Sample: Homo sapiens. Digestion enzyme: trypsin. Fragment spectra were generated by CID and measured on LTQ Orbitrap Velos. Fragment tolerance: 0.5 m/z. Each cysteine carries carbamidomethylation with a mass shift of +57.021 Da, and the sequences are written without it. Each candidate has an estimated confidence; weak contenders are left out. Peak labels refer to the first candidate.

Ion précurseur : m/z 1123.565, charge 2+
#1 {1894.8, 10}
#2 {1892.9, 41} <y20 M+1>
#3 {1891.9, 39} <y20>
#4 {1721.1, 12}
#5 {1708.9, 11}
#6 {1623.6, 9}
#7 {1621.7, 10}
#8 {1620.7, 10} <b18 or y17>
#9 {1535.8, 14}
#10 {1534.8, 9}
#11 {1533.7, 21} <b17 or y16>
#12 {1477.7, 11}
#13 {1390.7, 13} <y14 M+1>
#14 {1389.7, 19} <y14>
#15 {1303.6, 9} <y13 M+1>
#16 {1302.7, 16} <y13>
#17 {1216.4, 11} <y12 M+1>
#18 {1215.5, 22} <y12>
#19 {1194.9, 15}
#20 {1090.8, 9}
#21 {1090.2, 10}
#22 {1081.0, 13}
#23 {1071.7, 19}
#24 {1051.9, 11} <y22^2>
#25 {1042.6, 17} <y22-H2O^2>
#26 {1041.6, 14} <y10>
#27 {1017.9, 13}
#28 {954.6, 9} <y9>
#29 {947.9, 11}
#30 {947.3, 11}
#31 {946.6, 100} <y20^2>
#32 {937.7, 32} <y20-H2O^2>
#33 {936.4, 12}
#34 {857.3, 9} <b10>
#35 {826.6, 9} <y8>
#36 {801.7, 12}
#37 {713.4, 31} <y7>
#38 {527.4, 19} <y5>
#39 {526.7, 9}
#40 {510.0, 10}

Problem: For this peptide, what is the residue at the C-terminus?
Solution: Arginine, written R.

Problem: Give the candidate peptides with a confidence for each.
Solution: SGPLPSSSGSSSSSSQLSVATLGR(+10.01)
Confidence: confident

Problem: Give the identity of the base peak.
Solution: Ion: y20^2. m/z: 946.6. Corresponds to the last 20 residues (PSSSGSSSSSSQLSVATLGR), charge 2+.

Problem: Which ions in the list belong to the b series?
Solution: b10.

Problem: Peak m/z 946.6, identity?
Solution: The m/z 946.6 peak is y20^2, meaning the last 20 residues (PSSSGSSSSSSQLSVATLGR), charge 2+.